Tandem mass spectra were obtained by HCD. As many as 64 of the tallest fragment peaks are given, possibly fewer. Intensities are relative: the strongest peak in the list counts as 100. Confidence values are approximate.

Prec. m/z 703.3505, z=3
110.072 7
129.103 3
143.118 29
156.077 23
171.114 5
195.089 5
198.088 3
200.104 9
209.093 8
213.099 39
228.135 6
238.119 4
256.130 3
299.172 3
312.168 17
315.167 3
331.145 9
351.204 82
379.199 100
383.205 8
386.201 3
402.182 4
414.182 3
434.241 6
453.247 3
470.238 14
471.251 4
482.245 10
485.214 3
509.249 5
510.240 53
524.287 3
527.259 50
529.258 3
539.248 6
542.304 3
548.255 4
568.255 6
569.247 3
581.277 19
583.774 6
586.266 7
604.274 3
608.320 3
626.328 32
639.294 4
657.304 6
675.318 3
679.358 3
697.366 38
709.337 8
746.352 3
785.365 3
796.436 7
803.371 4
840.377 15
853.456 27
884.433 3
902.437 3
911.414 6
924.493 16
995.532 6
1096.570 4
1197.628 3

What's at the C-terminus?
The residue is histidine (H).

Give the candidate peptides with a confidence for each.
(pyro)-QPGLMAQMATTAAGVAVGSAVGH (firm, 99%)

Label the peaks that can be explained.
ion	m/z
Imm-H	110.072
internal-GL-CO	143.118
y1	156.077
internal-GL	171.114
y2-H2O	195.089
internal-AQ	200.104
b2	209.093
y2	213.099
internal-AGV	228.135
a3	238.119
internal-AAGV	299.172
y3	312.168
internal-AVGS	315.167
internal-MAQ	331.145
a4	351.204
b4	379.199
y4	383.205
internal-AQMA	402.182
y5	470.238
a5	482.245
y6-H2O	509.249
b5	510.240
y6	527.259
b6	581.277
y7-H2O	608.320
y7	626.328
y8-H2O	679.358
y8	697.366
b7	709.337
y9	796.436
b8	840.377
y10	853.456
b9	911.414
y11	924.493
y12	995.532
y13	1096.570
y14	1197.628

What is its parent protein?
Coiled-coil-helix-coiled-coil-helix domain-containing protein 2 (CHCHD2, Q9Y6H1), residues 52 to 74 (not unique: other genes encoding it, 2).

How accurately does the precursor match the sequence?
Referenced to the computed m/z of 703.3470, the error is +5.0 ppm.